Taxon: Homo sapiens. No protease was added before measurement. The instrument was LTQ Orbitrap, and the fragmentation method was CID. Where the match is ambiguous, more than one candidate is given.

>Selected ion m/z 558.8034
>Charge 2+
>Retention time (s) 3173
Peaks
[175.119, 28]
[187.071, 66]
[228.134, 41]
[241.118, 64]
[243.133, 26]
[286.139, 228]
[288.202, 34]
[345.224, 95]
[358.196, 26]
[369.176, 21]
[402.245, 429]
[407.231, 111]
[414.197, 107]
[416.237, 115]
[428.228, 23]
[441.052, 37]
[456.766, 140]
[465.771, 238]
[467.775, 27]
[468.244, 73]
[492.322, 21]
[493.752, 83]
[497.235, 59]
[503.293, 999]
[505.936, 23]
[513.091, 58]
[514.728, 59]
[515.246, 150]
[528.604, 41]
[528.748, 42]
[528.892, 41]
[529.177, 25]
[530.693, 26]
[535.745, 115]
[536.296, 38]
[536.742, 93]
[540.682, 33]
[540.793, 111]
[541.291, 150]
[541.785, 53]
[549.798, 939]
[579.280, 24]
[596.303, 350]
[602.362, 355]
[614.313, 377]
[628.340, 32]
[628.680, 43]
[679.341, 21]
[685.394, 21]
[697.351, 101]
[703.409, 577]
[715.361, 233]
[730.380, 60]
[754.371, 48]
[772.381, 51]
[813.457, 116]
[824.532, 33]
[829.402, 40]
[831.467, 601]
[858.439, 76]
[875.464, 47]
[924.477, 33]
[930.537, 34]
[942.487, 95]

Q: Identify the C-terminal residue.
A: Arginine (R).

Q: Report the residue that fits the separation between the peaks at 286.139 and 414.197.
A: Delta = 128.058; match: glutamine (Q) (residue mass 128.059).

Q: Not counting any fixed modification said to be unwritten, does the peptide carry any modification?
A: No modifications to list.

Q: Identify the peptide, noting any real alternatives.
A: DAVQTVTGGLR, probability 99%

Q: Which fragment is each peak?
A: {"y(1)": 175.119, "y(2)": 288.202, "y(3)": 345.224, "y(4)": 402.245, "y(5)": 503.293, "y(6)": 602.362, "y(7)": 703.409, "y(8)": 831.467, "y(8)²⁺": 416.237, "y(9)": 930.537, "y(9)²⁺": 465.771, "b(2)": 187.071, "b(3)": 286.139, "b(4)": 414.197, "b(5)": 515.246, "b(6)": 614.313, "b(7)": 715.361, "b(8)": 772.381, "b(9)": 829.402, "b(10)": 942.487, "y(7)-H2O": 685.394, "y(8)-H2O": 813.457, "y(8)-H2O²⁺": 407.231, "y(9)-H2O²⁺": 456.766, "b(5)-H2O": 497.235, "b(6)-H2O": 596.303, "b(7)-H2O": 697.351, "b(8)-H2O": 754.371, "b(10)-H2O": 924.477, "parent-H2O²⁺": 549.798, "int VQ": 228.134}